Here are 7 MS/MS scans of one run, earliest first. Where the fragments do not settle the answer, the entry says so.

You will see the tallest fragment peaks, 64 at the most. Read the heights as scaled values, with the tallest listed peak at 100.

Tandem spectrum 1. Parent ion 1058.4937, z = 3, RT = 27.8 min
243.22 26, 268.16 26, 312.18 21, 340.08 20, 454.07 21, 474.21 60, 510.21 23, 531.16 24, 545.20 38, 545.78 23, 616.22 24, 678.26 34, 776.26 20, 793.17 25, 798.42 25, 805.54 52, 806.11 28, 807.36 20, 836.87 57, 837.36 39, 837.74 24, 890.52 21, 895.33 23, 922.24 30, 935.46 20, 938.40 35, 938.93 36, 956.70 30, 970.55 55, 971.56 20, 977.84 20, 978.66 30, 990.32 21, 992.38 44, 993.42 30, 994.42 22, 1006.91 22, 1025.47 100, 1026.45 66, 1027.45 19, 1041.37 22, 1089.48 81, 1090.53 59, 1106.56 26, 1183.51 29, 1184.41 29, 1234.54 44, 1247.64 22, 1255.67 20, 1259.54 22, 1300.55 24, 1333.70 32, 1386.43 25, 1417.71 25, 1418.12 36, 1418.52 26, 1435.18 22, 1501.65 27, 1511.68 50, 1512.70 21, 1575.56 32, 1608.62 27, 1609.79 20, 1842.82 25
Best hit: GGAGPP(+15.99)GPEGGKGAAGPP(+15.99)GP(+15.99)P(+15.99)GAAGTP(+15.99)GLQGM(+15.99)P(+15.99)GER, less likely
Annotated peaks:
243.22,b4
312.18,a5
340.08,b5
474.21,y4
510.21,b7
545.20,y10^2+
678.26,y6
836.87,y17^2+
922.24,y19^2+
970.55,y20^2+
977.84,y32^3+
992.38,b25^2+
1025.47,y22-H2O^2+
1089.48,y10
1090.53,y10 iso1
1106.56,b14
1234.54,b16
1247.64,y12
1300.55,y13-H2O
1418.12,y31^2+
1501.65,b19
1842.82,y19

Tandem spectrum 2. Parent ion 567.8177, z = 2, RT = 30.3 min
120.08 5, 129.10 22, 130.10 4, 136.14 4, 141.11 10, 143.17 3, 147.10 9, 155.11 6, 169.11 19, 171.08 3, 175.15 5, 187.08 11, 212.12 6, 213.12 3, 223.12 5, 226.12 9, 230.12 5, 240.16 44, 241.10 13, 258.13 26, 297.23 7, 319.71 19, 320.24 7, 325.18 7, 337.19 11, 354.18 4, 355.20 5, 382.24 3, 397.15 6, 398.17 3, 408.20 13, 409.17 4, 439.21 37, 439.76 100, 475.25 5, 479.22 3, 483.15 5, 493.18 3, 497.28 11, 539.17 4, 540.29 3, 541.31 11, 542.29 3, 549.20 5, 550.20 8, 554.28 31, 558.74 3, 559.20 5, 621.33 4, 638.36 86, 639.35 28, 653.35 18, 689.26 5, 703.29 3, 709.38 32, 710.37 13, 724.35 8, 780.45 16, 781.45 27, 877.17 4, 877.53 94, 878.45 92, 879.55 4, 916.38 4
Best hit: Q(+0.98)QPAAPPAVVR, more likely than not; else QQ(+0.98)PAAPPAVVR, less likely
Protein match: Myelin-associated oligodendrocyte basic protein (MOBP, Q13875) | Species: Homo sapiens
Annotated peaks (first sequence):
175.15,y1
230.12,a2
240.16,b2-H2O
258.13,b2
319.71,y6^2+
337.19,b3-H2O
408.20,b4-H2O
439.76,y9^2+
479.22,b5-H2O
497.28,b5
541.31,y5
542.29,y5 iso1
621.33,y6-NH3
638.36,y6
639.35,y6 iso1
709.38,y7
710.37,y7 iso1
780.45,y8
877.53,y9

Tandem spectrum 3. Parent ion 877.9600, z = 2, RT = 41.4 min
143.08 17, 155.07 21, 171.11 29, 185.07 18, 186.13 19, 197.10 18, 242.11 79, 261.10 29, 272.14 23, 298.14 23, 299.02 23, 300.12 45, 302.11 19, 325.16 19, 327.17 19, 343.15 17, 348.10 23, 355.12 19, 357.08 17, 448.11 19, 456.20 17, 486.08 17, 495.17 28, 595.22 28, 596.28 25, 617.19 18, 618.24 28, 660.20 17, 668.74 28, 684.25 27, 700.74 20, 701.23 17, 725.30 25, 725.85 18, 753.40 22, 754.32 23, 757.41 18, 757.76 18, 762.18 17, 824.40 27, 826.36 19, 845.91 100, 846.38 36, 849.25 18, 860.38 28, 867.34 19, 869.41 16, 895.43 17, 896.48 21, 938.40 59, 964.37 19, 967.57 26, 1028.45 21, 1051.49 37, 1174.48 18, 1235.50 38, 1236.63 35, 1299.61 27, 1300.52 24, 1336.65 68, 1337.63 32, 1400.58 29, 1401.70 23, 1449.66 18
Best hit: GAILTTM(+15.99)LATRN(+0.98)FSGGK, more likely than not; else GAILTTM(+15.99)LATR(+0.98)NFSGGK, less likely
Protein match: Calcium/calmodulin-dependent protein kinase type II subunit alpha (CAMK2A, Q9UQM7) | Species: Homo sapiens
Annotated peaks (first sequence):
186.13,y2-H2O
242.11,b3
261.10,y3
327.17,a4
348.10,y4
355.12,b4
456.20,b5
495.17,y5
700.74,y13^2+
757.41,y14^2+
867.34,y8
938.40,y9
1051.49,y10
1299.61,y12
1300.52,y12 iso1
1400.58,y13
1401.70,y13 iso1

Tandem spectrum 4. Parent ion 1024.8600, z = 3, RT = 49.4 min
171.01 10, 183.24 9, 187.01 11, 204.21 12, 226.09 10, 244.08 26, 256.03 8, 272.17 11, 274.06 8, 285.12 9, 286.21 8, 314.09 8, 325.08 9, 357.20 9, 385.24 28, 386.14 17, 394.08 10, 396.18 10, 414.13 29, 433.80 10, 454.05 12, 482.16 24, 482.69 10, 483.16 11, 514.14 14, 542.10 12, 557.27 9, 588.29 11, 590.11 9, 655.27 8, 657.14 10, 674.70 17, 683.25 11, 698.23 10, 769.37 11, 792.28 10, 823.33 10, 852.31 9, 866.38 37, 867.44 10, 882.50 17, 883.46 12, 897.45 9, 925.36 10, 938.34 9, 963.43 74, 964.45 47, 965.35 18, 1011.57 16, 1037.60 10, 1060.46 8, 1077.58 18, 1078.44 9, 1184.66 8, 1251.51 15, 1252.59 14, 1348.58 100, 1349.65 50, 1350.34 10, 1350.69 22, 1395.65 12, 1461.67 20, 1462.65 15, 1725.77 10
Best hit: ETVKPVEVEEGESVVLPC(+71.04)NPPPSAEPLR, about even
Annotated peaks:
385.24,y3
433.80,y8^2+
482.16,y9^2+
514.14,y4
655.27,y6-NH3
769.37,y7
866.38,y8
867.44,y8 iso1
882.50,b8
883.46,b8 iso1
938.34,y17^2+
963.43,y9
964.45,y9 iso1
1011.57,b9
1060.46,y10-NH3
1077.58,y10
1078.44,y10 iso1
1251.51,y11
1252.59,y11 iso1
1348.58,y12
1349.65,y12 iso1
1395.65,b13-H2O
1461.67,y13
1462.65,y13 iso1

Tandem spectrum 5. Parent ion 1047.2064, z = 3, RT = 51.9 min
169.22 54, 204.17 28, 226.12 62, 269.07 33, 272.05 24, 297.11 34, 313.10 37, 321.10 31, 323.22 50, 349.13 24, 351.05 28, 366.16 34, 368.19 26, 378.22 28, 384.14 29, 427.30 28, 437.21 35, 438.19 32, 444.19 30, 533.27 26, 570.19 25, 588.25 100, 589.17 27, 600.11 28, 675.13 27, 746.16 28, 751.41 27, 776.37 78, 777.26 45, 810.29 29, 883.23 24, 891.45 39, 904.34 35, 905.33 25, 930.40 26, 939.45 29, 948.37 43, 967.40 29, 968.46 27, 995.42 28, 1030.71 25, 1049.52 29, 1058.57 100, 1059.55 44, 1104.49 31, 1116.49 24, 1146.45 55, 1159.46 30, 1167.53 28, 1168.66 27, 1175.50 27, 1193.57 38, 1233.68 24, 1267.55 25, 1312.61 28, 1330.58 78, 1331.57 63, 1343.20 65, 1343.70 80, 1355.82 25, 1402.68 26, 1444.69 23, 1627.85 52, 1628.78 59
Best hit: ASAGPAPGPVVTAEGLHPSLPSPTGN(+0.98)STPLGSSK, highly likely
Theoretical neutral mass: 3138.5833 Da | Mass error: +4.5 ppm | Explained intensity: 48% | Backbone bonds with an ion: 16 of 33 | Protein match: TBC1 domain family member 10B (TBC1D10B, Q4KMP7) | Species: Homo sapiens | Order not fixed by the main ion series: A1-P5, P7-V11, T12-G15, P18-L20, S27-T28, P29-L30, S32-K34
Annotated peaks:
269.07,b4-H2O
321.10,y3
378.22,y4
384.14,b5
570.19,y6-H2O
588.25,y6
589.17,y6 iso1
746.16,y23^3+
776.37,y8
777.26,y8 iso1
883.23,y18^2+
891.45,y9
904.34,b11
930.40,y10-H2O or y19-H2O^2+
939.45,y19^2+
948.37,y10
1049.52,y11
1116.49,b25-H2O^2+ or b25-NH3^2+
1146.45,y12
1233.68,y13
1267.55,b28-H2O^2+
1312.61,y14-H2O
1330.58,y14
1331.57,y14 iso1
1343.20,y28^2+
1444.69,b32-H2O^2+
1627.85,y17
1628.78,y17 iso1

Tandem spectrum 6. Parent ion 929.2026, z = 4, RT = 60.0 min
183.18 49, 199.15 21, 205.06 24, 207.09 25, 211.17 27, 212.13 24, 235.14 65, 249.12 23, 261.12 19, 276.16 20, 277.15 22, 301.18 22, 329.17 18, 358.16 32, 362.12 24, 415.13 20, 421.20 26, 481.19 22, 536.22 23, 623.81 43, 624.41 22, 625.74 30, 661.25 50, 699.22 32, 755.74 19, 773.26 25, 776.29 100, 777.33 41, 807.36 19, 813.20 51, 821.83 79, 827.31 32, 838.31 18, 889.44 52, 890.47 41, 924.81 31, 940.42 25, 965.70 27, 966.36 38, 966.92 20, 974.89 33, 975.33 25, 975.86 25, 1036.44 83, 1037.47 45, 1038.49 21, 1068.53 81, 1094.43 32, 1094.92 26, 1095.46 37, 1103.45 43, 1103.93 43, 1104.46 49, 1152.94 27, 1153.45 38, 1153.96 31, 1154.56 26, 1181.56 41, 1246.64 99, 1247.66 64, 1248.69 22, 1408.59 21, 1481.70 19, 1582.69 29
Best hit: VFPHPQDC(+57.02)AQHLMNGDTLSGVYPIFLN(+0.98)GELSQK, highly likely
Theoretical neutral mass: 3712.7654 Da | Mass error: +4.3 ppm | Explained intensity: 35% | Backbone bonds with an ion: 11 of 32 | Protein match: Tenascin-R (TNR, Q92752) | Species: Homo sapiens | Order not fixed by the main ion series: V1-H4, P5-N14, G15-T17, L18-G20, P23-I24, G28-L30, S31-K33
Annotated peaks:
362.12,y3
481.19,b4
623.81,y11^2+
661.25,y6
776.29,y7
777.33,y7 iso1
838.31,b14^2+
889.44,y8
974.89,b17^2+
1036.44,y9
1037.47,y9 iso1
1094.43,b20-H2O^2+
1103.45,b20^2+
1153.45,b21^2+
1246.64,y11
1247.66,y11 iso1

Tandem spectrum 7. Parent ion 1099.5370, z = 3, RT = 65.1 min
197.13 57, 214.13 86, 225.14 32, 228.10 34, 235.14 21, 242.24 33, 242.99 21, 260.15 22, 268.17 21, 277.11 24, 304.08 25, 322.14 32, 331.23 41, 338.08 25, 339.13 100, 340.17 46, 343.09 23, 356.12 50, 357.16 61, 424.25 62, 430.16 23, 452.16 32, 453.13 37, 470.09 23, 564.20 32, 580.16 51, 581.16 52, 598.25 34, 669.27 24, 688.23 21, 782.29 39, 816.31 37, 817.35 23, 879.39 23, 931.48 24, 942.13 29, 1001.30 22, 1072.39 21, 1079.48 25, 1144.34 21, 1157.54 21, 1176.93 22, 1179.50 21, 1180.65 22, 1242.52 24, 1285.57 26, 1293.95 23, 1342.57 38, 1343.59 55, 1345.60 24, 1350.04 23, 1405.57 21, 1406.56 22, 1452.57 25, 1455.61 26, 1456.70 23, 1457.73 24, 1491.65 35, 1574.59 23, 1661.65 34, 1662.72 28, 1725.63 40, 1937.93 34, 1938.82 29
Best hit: QINLELYASYVYLSM(+15.99)SYYFDRDDVALK via the M+1 peak, more likely than not; else Q(+0.98)INLELYASYVYLSM(+15.99)SYYFDRDDVALK, less likely
Protein match: Ferritin heavy chain (FTH1, P02794) | Species: Homo sapiens
Annotated peaks (first sequence):
214.13,a2
225.14,b2-NH3
235.14,b4^2+
242.24,b2 or y2-H2O
260.15,y2
331.23,y3
338.08,b3-H2O
339.13,b3-NH3
356.12,b3
430.16,y4
452.16,b4-NH3
580.16,b5-H2O
581.16,b5-NH3
598.25,b5
816.31,y7
817.35,y7 iso1
931.48,y8
1001.30,y16^2+
1350.04,y22^2+
1405.57,y23-NH3^2+ or y23-H2O^2+
1457.73,b12
1491.65,y12
1725.63,y14

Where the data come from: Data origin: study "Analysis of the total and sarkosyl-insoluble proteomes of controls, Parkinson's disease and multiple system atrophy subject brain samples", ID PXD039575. Taxon: Homo sapiens. The sample: material: post-mortem brain tissue. For digestion, trypsin was used. Spectra were recorded on Orbitrap Fusion Lumos using HCD fragmentation. Fragment masses are of low resolution, good to about 0.5 m/z.